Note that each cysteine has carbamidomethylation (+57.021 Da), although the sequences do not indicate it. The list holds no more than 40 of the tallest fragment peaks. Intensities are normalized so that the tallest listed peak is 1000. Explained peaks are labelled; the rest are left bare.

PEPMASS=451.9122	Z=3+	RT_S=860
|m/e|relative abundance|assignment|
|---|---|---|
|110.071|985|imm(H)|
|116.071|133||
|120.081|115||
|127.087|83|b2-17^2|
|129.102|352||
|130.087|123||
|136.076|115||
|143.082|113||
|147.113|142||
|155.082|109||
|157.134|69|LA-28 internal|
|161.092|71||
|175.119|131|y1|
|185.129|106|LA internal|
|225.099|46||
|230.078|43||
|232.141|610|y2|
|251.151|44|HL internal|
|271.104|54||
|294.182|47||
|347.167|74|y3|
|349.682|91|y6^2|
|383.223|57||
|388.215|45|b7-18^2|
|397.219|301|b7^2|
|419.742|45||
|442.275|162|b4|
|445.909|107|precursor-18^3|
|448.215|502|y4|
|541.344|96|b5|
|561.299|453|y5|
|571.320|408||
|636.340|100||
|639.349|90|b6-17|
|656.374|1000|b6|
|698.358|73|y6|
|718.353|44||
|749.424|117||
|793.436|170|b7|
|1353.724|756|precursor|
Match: RLATVDHLTN(+0.98)GR (almost certain)
Formula: C56H96N20O19 | Mass error: -1.0 ppm | Matched intensity: 73% | Bond coverage: 8 of 11 | Protein: Luciferase-like domain-containing protein (SMACR_08553, A0A8S9A1G6) | Residues whose order the peaks leave open: R1-T4

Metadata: Species of origin: Sordaria macrospora. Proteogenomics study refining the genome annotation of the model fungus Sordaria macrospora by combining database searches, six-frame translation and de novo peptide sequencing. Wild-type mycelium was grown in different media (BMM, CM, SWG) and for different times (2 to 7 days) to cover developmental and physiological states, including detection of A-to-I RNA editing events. Conditions of this sample: strain: R19027 (wild type); genotype: wild type; genome: PRJNA391581; material: mycelium; time: 7 days; medium: BMM liquid medium; method: trypsin digestion, pH 8. Peptides were generated by digestion with trypsin.